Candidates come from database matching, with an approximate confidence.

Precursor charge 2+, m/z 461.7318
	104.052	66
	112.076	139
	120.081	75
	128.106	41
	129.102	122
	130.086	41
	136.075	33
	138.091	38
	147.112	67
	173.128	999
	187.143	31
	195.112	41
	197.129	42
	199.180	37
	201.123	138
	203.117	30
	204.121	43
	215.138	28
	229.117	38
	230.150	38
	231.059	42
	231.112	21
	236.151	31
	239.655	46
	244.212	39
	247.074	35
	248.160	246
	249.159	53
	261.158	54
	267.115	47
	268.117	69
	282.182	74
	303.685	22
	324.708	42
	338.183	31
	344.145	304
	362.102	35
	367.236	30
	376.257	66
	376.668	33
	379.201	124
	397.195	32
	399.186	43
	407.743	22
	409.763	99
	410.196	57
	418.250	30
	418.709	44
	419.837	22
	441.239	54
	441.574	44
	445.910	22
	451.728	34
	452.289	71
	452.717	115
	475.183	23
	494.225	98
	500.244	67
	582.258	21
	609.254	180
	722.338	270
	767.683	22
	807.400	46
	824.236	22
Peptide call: SLLDDMTK - 0.99
Modified residues: none
Theoretical neutral mass: 921.4477 Da
Precursor error: +1.4 ppm
Bonds covered: 6 of 7
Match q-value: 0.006
Neutral mass: 921.449 Da
Residues the ladder does not order: S1-L2
Assignments: 147.112 y1; 248.160 y2; 379.201 y3; 494.225 y4; 609.254 y5; 722.338 y6; 201.123 b2; 129.102 y1-H2O; 130.086 y1-NH3; 230.150 y2-H2O; 173.128 a2; 229.117 LD internal; 231.059 DD internal; 247.074 DM internal; 344.145 LDD internal; 362.102 DDM internal; 475.183 LDDM internal; 104.052 immonium M

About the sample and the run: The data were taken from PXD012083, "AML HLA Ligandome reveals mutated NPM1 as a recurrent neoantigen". The specimen is from Homo sapiens. The peptides were measured without protease digestion. MS/MS fragmentation: HCD.